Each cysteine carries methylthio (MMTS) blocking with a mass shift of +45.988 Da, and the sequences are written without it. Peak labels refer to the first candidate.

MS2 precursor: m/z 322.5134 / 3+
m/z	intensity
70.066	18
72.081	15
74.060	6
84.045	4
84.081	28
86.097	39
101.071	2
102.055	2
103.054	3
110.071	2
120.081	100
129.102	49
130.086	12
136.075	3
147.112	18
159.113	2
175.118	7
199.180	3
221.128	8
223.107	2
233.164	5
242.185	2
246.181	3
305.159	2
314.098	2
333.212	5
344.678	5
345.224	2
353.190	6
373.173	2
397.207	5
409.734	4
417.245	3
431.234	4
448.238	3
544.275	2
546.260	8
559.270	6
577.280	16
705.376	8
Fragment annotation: 72.081 is imm V | 74.060 is y1++ | 84.045 is imm E-H2O | 84.081 is imm K-NH3 | 86.097 is imm L/I | 102.055 is imm E | 120.081 is imm F | 129.102 is y1-H2O | 130.086 is y1-NH3 | 147.112 is y1 | 233.164 is a2 | 242.185 is internal LK | 246.181 is y2 | 333.212 is y3 | 344.678 is y6-NH3++ | 353.190 is y6++ | 373.173 is internal KED | 409.734 is y7++ | 448.238 is y4 | 559.270 is y5-H2O | 577.280 is y5 | 705.376 is y6
Proposed peptide: FLKEDSVK (confidence 0.99)
Calculated mass: 964.5229 Da | Matched intensity: 81% | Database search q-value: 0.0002 | Residues the ladder does not order: none

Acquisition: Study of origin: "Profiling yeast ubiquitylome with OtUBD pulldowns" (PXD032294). Sample organism: Saccharomyces cerevisiae. Sample details: material: whole cell lysate, affinity pulldown eluate; medium: YPD; time: mid-exponential phase. Enzyme used for proteolysis: trypsin. The experiment used Q Exactive as its mass spectrometer.